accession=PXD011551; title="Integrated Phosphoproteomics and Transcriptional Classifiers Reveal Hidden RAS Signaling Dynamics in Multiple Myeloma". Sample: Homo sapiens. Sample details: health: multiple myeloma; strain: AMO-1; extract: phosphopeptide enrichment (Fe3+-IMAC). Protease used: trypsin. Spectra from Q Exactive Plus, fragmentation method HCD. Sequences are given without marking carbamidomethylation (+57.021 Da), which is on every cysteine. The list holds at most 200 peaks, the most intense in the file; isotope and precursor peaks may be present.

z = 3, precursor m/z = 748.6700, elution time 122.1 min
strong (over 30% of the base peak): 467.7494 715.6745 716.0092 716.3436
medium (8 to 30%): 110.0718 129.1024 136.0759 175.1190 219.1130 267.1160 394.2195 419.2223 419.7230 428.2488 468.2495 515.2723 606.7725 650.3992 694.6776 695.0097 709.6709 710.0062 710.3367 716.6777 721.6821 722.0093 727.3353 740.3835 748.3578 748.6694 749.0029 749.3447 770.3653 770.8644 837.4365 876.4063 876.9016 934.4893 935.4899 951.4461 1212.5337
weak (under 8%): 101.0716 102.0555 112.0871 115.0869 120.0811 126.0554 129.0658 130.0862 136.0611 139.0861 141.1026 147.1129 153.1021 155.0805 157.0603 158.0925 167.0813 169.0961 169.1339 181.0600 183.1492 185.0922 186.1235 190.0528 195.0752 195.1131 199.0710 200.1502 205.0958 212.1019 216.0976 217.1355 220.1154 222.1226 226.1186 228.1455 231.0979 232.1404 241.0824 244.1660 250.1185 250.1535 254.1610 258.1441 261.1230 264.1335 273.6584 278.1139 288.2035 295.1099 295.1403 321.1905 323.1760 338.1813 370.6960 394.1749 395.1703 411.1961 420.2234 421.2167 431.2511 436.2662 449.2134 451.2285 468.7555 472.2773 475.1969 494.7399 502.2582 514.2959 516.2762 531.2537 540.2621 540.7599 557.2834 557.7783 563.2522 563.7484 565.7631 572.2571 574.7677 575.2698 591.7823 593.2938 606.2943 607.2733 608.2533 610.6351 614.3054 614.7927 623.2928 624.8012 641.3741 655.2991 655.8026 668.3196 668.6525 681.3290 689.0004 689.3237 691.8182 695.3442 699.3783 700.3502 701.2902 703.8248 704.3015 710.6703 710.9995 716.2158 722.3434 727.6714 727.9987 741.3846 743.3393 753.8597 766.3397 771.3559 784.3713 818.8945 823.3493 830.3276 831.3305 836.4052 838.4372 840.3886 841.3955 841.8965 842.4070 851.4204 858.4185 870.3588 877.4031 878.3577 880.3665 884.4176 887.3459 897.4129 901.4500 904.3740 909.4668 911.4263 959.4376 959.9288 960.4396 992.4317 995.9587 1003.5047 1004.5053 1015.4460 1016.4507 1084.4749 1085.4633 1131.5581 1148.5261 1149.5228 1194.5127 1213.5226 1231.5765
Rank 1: (ac)-M(ox)ERPEEGKQS(ph)PPPQPWGR (very strong)
Mods: acetylation on the N-terminus, oxidation on M1 and phosphorylation on S10
Elemental formula: C93H143N28O33PS
Theoretical neutral mass: 2242.9831 Da
Error: +2.3 ppm
Intensity explained: 48%
Bond coverage: 11 of 17
Source protein: E3 ubiquitin-protein ligase CHFR (CHFR, Q96EP1)
Position in protein: 1-18
Taxon: Homo sapiens
Order not shown by the fragments: E2-R3, P4-E5, G7-K8, Q9-S10, P13-Q14, P15-W16
Peak assignments:
716.0092  p-H3PO4 3+
716.3436  p-H3PO4 3+ isotope
467.7494  y8 2+
934.4893  y8
837.4365  y7
748.6694  p 3+
419.2223  y7 2+
749.0029  p 3+ isotope
740.3835  y6
515.2723  y4
716.6777  p-H3PO4 3+ 2nd isotope
468.2495  y8 2+ isotope
175.1190  y1
727.3353  p-CH4SO 3+
935.4899  y8 isotope
876.4063  y15-H2O 2+
1212.5337  b10-H3PO4
419.7230  y7 2+ isotope
606.7725  b10-H3PO4 2+
876.9016  y15-H2O 2+ isotope
101.0716  Q immonium
254.1610  internal-RP
727.6714  p-CH4SO 3+ isotope
278.1139  b4-NH3 2+
838.4372  y7 isotope
741.3846  y6 isotope
102.0555  E immonium
607.2733  b10-H3PO4 2+ isotope
226.1186  internal-PQ
1003.5047  y9-H3PO4
1015.4460  b8
195.1131  internal-PP
877.4031  y15-H2O 2+ 2nd isotope
112.0871  R-NH3 immonium
475.1969  b3
516.2762  y4 isotope
563.2522  b9-H2O 2+
655.2991  b11-H3PO4 2+
190.0528  b1
830.3276  b6
186.1235  internal-GK
370.6960  y6 2+
701.2902  b5
232.1404  y2
468.7555  y8 2+ 2nd isotope
766.3397  b6-CH4SO
411.1961  b3-CH4SO
703.8248  b12-H3PO4 2+
1016.4507  b8 isotope
502.2582  y9-H3PO4 2+
420.2234  internal-PPPQ
158.0925  y1-NH3
563.7484  b9-H2O 2+ isotope
1004.5053  y9-H3PO4 isotope
655.8026  b11-H3PO4 2+ isotope
831.3305  b6 isotope